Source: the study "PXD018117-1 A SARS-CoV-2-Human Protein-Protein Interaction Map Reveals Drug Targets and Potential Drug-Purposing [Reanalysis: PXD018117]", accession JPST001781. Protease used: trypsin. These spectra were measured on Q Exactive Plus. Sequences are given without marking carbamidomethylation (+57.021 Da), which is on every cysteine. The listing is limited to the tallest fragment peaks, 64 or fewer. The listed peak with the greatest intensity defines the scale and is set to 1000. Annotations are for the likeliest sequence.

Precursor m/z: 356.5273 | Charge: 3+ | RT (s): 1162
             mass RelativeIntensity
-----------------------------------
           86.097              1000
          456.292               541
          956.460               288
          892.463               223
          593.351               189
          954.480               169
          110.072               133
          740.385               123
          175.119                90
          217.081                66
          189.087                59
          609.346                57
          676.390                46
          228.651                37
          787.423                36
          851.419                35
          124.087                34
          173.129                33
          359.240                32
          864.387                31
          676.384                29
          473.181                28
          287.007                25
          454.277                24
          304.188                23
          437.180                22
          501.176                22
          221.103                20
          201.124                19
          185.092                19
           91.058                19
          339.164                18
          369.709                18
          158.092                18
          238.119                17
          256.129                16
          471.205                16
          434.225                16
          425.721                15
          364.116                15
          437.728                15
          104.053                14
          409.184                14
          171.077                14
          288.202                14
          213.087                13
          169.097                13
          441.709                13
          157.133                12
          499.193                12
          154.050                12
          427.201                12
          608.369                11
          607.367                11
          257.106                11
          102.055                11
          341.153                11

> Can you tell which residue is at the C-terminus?
Arginine, i.e. R.

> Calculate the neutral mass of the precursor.
1066.560 Da, which is the difference m/z − 1.00728 multiplied by 3.

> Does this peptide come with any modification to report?
No, there is none to report.

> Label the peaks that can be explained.
175.119: y1, 607.367: y4, 304.188: y4²⁺, 369.709: y5²⁺, 434.225: y6²⁺, 954.480: y7, 201.124: b2, 158.092: y1-NH3, 173.129: a2, 86.097: Imm-L/I, 102.055: Imm-E, 104.053: Imm-M

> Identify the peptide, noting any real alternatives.
1) LSEMRLYR [98%]